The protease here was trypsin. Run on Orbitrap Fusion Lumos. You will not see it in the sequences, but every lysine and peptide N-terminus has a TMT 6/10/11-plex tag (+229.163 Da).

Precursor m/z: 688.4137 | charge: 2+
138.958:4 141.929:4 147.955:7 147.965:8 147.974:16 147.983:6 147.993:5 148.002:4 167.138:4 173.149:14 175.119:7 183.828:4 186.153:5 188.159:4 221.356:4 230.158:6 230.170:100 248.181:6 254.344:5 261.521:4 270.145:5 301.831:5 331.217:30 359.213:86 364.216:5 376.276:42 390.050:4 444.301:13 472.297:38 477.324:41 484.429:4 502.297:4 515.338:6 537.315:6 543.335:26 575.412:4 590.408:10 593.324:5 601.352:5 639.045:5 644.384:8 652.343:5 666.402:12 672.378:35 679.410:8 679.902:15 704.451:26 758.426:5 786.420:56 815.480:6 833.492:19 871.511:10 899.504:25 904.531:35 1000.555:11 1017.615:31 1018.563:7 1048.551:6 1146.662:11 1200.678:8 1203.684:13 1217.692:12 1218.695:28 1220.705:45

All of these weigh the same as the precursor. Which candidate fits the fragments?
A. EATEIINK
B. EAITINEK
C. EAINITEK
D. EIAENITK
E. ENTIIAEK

EIAENITK (D). Totals of matched b and y ions: 4 for A, 8 for B, 7 for C, 14 for D and 5 for E.

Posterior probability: 99%
Explained peaks: {"whole tag": 230.170, "a1": 331.217, "b1": 359.213, "y1": 376.276, "a2": 444.301, "b2": 472.297, "y2": 477.324, "a3": 515.338, "b3": 543.335, "y3": 590.408, "a4": 644.384, "b4": 672.378, "prec-H2O++": 679.410, "prec-NH3++": 679.902, "y4": 704.451, "a5": 758.426, "b5": 786.420, "y5-H2O": 815.480, "y5": 833.492, "a6": 871.511, "b6": 899.504, "y6": 904.531, "b7": 1000.555, "y7": 1017.615}